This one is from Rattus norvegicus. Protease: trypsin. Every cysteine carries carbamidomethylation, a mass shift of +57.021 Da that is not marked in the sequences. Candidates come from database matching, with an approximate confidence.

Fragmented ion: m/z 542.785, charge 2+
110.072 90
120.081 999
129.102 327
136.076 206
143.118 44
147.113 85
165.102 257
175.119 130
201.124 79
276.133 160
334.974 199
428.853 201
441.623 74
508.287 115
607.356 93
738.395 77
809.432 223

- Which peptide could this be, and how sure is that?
  FQAMVLYGR - near certain

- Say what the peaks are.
  120.081 = imm(F), 809.432 = y7, 136.076 = imm(Y), 276.133 = b2, 175.119 = y1, 508.287 = y4, 607.356 = y5, 738.395 = y6

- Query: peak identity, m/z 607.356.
  m/z 607.356 is labelled y5, which refers to the last 5 residues (VLYGR), charge 1+.